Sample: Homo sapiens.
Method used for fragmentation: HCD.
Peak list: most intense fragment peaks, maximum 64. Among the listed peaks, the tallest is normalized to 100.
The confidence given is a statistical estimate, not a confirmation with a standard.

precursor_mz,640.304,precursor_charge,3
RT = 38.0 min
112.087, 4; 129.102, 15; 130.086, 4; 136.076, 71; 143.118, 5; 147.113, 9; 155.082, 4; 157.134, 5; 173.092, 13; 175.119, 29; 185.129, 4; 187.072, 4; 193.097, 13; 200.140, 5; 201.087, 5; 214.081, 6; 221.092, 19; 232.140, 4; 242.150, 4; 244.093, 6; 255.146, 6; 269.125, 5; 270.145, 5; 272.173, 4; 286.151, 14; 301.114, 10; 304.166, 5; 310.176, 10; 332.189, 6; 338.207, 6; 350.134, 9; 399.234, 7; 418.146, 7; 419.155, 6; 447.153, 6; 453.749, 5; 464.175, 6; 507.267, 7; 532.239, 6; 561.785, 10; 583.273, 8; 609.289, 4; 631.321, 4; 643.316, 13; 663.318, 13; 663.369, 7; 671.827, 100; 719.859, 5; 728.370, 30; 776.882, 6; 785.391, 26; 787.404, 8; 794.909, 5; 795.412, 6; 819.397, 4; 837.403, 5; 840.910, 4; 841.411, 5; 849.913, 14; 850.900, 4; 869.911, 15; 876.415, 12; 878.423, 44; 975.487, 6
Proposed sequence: YGENIGYSEKDRFQGR
Probability: 0.99
Modifications: none
Formula: C83H123N25O28
Monoisotopic mass: 1917.8969 Da
Intensity explained: 68%
Backbone bonds with an ion: 12 of 15
Protein's organism: Homo sapiens
Fragment matches:
* 175.12 = y1
* 232.14 = y2
* 507.27 = y4
* 663.37 = y5
* 332.19 = y5^2
* 453.75 = y7^2
* 561.79 = y9^2
* 643.32 = y10^2
* 671.83 = y11^2
* 728.37 = y12^2
* 785.39 = y13^2
* 849.91 = y14^2
* 878.42 = y15^2
* 221.09 = b2
* 350.13 = b3
* 464.18 = b4
* 663.32 = y11-17^2
* 719.86 = y12-17^2
* 776.88 = y13-17^2
* 840.91 = y14-18^2
* 869.91 = y15-17^2
* 447.15 = b4-17
* 193.10 = a2
* 187.07 = internal GE
* 244.09 = internal EN
* 301.11 = internal GEN
* 112.09 = imm R-17
* 136.08 = imm Y
* 841.41 = y14-18^2 isotope